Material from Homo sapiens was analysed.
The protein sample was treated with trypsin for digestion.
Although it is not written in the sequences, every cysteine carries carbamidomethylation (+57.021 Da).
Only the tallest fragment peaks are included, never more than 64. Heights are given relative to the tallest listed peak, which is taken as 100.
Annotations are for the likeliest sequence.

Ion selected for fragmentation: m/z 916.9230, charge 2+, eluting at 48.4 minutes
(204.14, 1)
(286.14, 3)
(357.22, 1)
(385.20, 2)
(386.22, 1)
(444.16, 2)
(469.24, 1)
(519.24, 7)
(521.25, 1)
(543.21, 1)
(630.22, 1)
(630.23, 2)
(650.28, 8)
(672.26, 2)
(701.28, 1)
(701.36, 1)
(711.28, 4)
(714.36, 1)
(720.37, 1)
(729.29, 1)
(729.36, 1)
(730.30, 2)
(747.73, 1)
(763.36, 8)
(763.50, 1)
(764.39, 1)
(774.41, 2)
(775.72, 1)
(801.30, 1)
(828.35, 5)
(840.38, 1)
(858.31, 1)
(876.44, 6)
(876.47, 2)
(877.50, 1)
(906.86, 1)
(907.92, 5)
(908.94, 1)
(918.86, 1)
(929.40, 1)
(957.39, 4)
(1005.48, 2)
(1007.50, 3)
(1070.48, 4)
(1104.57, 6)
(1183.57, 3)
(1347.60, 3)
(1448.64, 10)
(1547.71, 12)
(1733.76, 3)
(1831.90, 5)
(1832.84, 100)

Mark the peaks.
y2 = 204.14, b3 = 286.14, a4 = 357.22, b4 = 385.20, int(VTY(ph)) = 444.16, y5 = 519.24, y6 = 650.28, b6-H2O = 711.28, b6 = 729.29, y7 = 763.36, b7 = 828.35, y8 = 876.44, precursor-H2O²⁺ = 907.92, a8 = 929.40, b8 = 957.39, y9 = 1005.48, b9 = 1070.48, y10 = 1104.57, b10 = 1183.57, y11 = 1347.60, y12 = 1448.64, y13 = 1547.71, y15 = 1733.76, precursor = 1832.84

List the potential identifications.
VGEVTY(ph)VELLMDAEGK
Assignment confidence: 99%

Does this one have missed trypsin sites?
None present.

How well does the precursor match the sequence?
Against the calculated m/z of 916.9230, the error is 0.0 ppm.

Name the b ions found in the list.
b3, b4, b6, b7, b8, b9 and b10.

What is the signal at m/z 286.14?
It is b3 at m/z 286.14: the first 3 residues (VGE), charge 1+.